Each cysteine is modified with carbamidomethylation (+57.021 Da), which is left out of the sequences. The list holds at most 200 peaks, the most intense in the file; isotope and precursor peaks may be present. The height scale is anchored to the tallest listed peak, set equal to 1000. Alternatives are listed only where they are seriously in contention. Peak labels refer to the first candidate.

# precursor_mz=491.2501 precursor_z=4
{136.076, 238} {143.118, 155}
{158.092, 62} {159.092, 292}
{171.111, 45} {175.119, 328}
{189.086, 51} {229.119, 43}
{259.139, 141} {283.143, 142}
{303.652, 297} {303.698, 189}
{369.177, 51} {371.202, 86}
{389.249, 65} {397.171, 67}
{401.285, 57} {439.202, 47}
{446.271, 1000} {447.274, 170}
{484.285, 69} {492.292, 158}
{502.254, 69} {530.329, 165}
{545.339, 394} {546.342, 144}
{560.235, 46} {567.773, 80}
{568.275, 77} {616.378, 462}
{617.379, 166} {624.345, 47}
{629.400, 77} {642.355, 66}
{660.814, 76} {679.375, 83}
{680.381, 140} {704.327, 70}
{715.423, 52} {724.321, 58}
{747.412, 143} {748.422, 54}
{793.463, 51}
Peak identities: -
Hits: unidentified
Precursor neutral mass: 1960.971 Da

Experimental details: Species sampled: Streptococcus mutans serotype C. Recorded for this sample: material: cytoplasmic membrane; medium: Terleckyj defined medium; genotype: wild type. enzyme=trypsin. Spectra were acquired on Q Exactive HF.